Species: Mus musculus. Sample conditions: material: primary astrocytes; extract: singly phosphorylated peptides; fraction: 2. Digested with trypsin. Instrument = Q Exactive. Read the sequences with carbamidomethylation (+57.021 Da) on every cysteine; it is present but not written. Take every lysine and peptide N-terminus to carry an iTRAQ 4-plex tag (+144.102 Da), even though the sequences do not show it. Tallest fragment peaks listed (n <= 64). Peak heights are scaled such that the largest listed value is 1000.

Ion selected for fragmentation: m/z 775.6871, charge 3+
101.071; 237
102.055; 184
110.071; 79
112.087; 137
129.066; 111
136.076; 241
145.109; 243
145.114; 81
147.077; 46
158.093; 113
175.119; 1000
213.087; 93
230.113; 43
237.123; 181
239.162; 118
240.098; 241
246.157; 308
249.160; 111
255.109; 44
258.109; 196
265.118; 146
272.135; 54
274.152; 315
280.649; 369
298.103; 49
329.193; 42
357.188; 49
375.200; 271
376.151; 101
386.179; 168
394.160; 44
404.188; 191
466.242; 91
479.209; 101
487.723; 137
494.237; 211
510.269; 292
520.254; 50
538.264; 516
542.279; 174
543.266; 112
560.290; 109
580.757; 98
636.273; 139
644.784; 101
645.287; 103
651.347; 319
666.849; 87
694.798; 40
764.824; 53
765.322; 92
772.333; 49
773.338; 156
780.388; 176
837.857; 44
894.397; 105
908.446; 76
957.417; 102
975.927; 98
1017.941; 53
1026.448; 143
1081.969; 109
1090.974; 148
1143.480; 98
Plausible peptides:
  ETYIEQEQGENANDRNDR, probability 99%
Modified residues: only the fixed ones
Formula: C90[13C]3H145N30[15N]O39
Monoisotopic mass: 2324.0387 Da
Neutral mass: 2324.039 Da
Order not shown by the fragments: G9-E10, N11-D14, N16-D17
Interpreted peaks: imm(Q) (101.071) | imm(E) (102.055) | imm(R-NH3) (112.087) | imm(Y) (136.076) | cleaved tag (145.109) | y1-NH3 (158.093) | y1 (175.119) | int(EQ-CO) (230.113) | int(TY-CO) (237.123) | int(EQ-H2O) (240.098) | a1 (246.157) | int(EQ) (258.109) | int(TY) (265.118) | y2-H2O (272.135) | b1 (274.152) | y4++ (280.649) | b2-H2O (357.188) | b2 (375.200) | y3-H2O (386.179) | y3 (404.188) | y8-NH3++ (479.209) | y8++ (487.723) | a3 (510.269) | b3-H2O (520.254) | b3 (538.264) | y4-H2O (542.279) | y4-NH3 (543.266) | y4 (560.290) | y10++ (580.757) | y11-NH3++ (636.273) | y11++ (644.784) | y11++ 13C (645.287) | b4 (651.347) | y13-NH3++ (764.824) | y13-NH3++ 13C (765.322) | y6-NH3 (772.333) | y13++ (773.338) | b5 (780.388) | y14++ (837.857) | y15++ (894.397) | b6 (908.446) | y8-NH3 (957.417) | y16++ (975.927) | y17-NH3++ (1017.941) | y17++ (1026.448) | y10-NH3 (1143.480)